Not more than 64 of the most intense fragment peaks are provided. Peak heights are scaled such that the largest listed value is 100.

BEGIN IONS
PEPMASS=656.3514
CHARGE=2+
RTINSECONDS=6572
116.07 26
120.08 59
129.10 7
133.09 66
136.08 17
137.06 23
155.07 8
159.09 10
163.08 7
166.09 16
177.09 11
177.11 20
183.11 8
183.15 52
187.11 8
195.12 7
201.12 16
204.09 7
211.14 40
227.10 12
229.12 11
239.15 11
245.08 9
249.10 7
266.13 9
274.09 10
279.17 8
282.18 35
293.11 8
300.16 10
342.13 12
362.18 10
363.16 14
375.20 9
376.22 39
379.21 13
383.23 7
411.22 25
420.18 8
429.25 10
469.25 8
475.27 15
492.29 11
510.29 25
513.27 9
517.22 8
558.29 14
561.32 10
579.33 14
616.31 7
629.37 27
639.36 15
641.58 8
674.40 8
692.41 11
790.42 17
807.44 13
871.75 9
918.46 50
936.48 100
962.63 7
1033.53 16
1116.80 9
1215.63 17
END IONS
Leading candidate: QHLLSIDEPLF
ID confidence: 99%
Next best: none found
PTMs: none | Chemical formula: C61H94N14O18 | Calculated monoisotopic mass: 1310.6871 Da | Cleavages seen: 9 of 10 | Precursor neutral mass: 1310.688 Da
Interpreted peaks:
120.08  imm(F)
166.09  y1
249.10  b2-NH3
266.13  b2
279.17  y2
342.13  int. DEP
362.18  b3-NH3
376.22  y3
379.21  b3
475.27  b4-NH3
492.29  b4
561.32  b5-H2O
579.33  b5
674.40  b6-H2O
692.41  b6
790.42  b7-NH3
807.44  b7
936.48  b8
1033.53  b9

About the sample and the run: Biological source: Homo sapiens. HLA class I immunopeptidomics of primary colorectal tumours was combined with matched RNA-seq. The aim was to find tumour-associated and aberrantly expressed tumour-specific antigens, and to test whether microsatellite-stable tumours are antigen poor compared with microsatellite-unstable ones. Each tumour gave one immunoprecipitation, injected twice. The workflow contained no protease digestion step. What were the spectra measured on? Orbitrap Ascend.